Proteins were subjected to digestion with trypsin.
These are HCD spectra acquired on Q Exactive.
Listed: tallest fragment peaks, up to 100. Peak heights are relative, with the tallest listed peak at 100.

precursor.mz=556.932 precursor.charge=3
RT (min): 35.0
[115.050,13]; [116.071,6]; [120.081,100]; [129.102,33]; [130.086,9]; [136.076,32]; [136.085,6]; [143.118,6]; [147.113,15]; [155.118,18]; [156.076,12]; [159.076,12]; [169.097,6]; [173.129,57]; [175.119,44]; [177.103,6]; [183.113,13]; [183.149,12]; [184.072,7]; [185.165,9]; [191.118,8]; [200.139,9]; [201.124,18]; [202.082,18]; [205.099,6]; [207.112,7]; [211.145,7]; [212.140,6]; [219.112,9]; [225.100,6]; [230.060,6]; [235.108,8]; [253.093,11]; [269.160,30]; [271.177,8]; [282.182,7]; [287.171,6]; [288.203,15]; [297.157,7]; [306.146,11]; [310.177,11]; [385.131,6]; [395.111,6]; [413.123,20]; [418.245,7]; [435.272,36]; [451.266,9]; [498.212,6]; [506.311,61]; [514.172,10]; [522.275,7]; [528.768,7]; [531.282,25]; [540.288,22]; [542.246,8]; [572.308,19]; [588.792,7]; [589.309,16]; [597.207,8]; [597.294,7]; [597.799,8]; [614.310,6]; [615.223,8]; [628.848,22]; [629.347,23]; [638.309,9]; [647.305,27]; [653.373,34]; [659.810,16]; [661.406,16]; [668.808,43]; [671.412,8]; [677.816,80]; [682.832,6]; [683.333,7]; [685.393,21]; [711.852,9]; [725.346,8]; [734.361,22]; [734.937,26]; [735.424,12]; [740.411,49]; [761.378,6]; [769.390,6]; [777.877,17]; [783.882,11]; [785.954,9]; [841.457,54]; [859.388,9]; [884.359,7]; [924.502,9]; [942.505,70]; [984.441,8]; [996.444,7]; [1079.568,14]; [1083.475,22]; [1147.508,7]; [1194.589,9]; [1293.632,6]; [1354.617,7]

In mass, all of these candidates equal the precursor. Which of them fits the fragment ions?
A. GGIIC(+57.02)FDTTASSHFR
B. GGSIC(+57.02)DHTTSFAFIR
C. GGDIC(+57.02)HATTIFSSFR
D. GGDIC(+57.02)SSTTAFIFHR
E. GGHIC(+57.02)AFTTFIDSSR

B

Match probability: 99%
Annotated peaks: b2+ 115.050 | immonium F 120.081 | internal SI-CO 173.129 | y1+ 175.119 | internal SI-H2O 183.113 | b3-H2O+ 184.072 | internal FA-CO 191.118 | internal SI 201.124 | b3+ 202.082 | internal SF-CO 207.112 | internal FA 219.112 | internal DH-CO 225.100 | internal SF 235.108 | internal DH 253.093 | y2-NH3+ 271.177 | y2+ 288.203 | b4-H2O+ 297.157 | internal C(+57.02)DH 413.123 | y3-NH3+ 418.245 | y3+ 435.272 | y4+ 506.311 | internal C(+57.02)DHT 514.172 | y9-H2O++ 531.282 | y9++ 540.288 | y10-H2O++ 588.792 | y10++ 597.799 | y5+ 653.373 | y11-H2O++ 668.808 | y11++ 677.816 | y12-H2O++ 725.346 | y12++ 734.361 | y6+ 740.411 | y13++ 777.877 | y7+ 841.457 | y8-H2O+ 924.502 | y8+ 942.505 | y9+ 1079.568 | y10+ 1194.589 | y11+ 1354.617
Likely co-fragmented peptide: TGFAPISHFDASEYK (3+), giving y1+ 147.113 | b2+ 159.076 | b3+ 306.146 | y2+ 310.177 | y7+ 859.388 | y8+ 996.444 | y9+ 1083.475